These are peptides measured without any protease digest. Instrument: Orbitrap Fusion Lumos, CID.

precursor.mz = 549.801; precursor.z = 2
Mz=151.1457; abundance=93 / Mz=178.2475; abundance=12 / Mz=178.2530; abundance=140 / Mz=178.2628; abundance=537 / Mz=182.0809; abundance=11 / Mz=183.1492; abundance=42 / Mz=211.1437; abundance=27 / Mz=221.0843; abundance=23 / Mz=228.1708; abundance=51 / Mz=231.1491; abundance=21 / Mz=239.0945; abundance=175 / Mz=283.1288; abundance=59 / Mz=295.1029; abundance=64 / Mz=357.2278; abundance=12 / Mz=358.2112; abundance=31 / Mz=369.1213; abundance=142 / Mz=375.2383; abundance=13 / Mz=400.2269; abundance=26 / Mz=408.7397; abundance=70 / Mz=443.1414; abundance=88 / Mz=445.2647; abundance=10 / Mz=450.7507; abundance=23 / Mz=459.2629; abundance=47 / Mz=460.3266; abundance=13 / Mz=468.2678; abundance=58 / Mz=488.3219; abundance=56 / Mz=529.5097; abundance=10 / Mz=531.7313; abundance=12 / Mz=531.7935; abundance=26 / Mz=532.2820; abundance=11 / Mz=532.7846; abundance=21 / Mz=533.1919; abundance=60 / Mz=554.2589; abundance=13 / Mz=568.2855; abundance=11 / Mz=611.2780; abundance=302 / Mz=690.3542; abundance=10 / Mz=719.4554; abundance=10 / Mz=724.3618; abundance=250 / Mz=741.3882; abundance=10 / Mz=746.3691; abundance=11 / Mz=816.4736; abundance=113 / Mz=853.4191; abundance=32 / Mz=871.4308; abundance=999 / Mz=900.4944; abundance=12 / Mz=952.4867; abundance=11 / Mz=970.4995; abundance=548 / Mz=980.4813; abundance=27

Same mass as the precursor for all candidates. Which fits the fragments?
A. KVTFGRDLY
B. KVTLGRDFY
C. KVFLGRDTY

The answer is C, KVFLGRDTY. Matched b and y ions per candidate: 5 for A, 5 for B and 13 for C.

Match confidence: 0.99
Identified fragments: 182.0809 [y(1)], 211.1437 [b(2)-NH3], 228.1708 [b(2)], 283.1288 [y(2)], 357.2278 [b(3)-H2O], 358.2112 [b(3)-NH3], 375.2383 [b(3)], 400.2269 [b(7)-NH3^2], 408.7397 [b(7)^2], 450.7507 [b(8)-NH3^2], 459.2629 [b(8)^2], 460.3266 [a(4)], 488.3219 [b(4)], 554.2589 [y(4)], 611.2780 [y(5)], 724.3618 [y(6)], 816.4736 [b(7)], 853.4191 [y(7)-H2O], 871.4308 [y(7)], 900.4944 [b(8)-NH3], 952.4867 [y(8)-H2O], 970.4995 [y(8)]